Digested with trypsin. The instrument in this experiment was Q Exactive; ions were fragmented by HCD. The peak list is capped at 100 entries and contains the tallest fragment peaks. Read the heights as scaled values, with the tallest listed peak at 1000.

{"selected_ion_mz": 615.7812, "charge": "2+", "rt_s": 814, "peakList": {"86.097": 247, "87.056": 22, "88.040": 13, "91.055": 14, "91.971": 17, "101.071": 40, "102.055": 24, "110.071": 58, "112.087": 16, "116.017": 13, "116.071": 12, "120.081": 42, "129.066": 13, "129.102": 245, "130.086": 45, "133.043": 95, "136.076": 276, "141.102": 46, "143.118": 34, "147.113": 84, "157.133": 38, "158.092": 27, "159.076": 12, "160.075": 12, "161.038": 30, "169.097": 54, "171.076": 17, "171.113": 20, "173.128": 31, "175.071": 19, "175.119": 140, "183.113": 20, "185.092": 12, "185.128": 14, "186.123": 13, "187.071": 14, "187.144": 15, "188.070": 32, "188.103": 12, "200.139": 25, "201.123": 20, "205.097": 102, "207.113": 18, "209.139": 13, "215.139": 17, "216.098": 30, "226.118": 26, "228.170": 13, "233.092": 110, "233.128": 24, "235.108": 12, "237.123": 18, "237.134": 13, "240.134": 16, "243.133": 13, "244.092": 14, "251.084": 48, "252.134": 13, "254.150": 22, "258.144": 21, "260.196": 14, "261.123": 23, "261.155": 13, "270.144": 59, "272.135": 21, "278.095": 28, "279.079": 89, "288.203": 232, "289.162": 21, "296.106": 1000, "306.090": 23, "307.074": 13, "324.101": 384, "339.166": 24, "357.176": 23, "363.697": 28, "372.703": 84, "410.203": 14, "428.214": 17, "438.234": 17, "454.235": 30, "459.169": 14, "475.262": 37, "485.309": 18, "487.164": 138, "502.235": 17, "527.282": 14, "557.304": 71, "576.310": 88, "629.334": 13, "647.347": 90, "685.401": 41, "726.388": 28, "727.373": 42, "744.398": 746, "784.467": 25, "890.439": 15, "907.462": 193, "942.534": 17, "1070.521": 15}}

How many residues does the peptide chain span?
10 residues long.

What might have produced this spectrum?
C[+57.0215]YYPATSVNR
Match confidence: 99%

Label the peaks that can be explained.
y1 175.119, y2 289.162, y4 475.262, y5 576.310, y6 647.347, y7 744.398, y7^2 372.703, y8 907.462, y8^2 454.235, y9 1070.521, b2 324.101, b3 487.164, y1-NH3 158.092, y2-NH3 272.135, y6-H2O 629.334, y7-H2O 726.388, y7-NH3 727.373, y7-H2O^2 363.697, y8-NH3 890.439, b2-H2O 306.090, a1 133.043, a2 296.106, a3 459.169, PA-CO internal 141.102, PA internal 169.097, YP-CO internal 233.128, PAT-H2O internal 252.134, YP internal 261.123, PAT internal 270.144, PATS internal 357.176, N immonium 87.056, R-NH3 immonium 112.087, Y immonium 136.076